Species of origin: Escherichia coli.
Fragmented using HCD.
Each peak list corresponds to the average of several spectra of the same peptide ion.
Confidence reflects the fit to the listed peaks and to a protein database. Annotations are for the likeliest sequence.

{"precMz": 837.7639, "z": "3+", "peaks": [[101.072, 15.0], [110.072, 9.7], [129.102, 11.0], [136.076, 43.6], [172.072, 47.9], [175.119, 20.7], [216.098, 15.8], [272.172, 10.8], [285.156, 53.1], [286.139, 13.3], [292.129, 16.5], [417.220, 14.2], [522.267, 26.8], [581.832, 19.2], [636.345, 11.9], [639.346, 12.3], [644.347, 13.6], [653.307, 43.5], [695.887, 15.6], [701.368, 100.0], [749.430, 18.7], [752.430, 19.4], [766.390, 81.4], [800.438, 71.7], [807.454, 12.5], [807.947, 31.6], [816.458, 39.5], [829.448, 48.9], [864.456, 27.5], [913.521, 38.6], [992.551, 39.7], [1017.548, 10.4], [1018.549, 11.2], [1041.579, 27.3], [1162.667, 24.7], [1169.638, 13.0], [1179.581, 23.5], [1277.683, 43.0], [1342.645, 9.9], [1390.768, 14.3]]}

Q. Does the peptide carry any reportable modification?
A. Yes. Modification(s): carbamylation on the N-terminus.

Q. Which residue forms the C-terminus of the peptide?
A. Arginine, R.

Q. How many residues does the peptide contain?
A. Residues: 21.

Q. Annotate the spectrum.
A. imm Q = 101.072; imm H = 110.072; imm Y = 136.076; internal GN = 172.072; y1 = 175.119; internal GNL = 285.156; b2 = 286.139; internal QY = 292.129; y3 = 417.220; b4 = 522.267; y5 = 644.347; b5 = 653.307; y6 = 701.368; b6 = 766.390; y7 = 800.438; y8 = 913.521; y9 = 1041.579; y10 = 1169.638; b10 = 1179.581; b11 = 1342.645

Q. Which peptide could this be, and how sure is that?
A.
1) (+43.01)-ELVHMLPSTQYQQLVGNLNQR: firm